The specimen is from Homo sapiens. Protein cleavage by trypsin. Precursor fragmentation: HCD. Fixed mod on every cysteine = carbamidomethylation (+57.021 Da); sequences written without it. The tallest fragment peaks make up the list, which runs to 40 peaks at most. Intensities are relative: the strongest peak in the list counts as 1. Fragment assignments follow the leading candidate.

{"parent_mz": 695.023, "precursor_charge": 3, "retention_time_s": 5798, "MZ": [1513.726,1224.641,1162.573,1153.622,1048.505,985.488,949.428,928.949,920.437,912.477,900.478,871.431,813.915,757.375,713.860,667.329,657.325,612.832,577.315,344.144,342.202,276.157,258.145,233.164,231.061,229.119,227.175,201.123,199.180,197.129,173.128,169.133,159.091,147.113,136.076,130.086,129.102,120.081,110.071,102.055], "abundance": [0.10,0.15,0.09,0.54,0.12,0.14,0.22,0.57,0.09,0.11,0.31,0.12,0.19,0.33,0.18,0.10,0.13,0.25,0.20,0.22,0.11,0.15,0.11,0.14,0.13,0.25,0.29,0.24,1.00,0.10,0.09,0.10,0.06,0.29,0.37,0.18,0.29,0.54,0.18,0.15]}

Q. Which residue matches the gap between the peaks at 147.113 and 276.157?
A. The gap amounts to 129.044; the matching residue is glutamate (E) at residue mass 129.043.

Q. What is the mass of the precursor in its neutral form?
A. It is 2082.047 Da, since (m/z − 1.00728) × 3 gives that value.

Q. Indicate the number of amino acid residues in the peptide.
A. It contains 19 residues.

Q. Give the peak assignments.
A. a2 = 199.18, y17++ = 928.95, y10 = 1153.62, y14++ = 757.38, y7 = 900.48, b2 = 227.18, y1-H2O = 129.10, y1 = 147.11, internal-LN(+0.98) = 229.12, y11++ = 612.83, internal-LS = 201.12, internal-LN(+0.98)D = 344.14, y10++ = 577.32, y15++ = 813.92, y1-NH3 = 130.09, y13++ = 713.86, y2 = 276.16, immonium E = 102.06, y18++ = 985.49, y18+++ = 657.33, internal-N(+0.98)D = 231.06, y16++ = 871.43, y2-H2O = 258.15, b3 = 342.20, internal-VP-CO = 169.13, internal-VP = 197.13, y17-NH3++ = 920.44, internal-LS-CO = 173.13

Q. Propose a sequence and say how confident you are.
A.
1. ILN(+0.98)DLSSDAPGVPRIEEEK: 0.99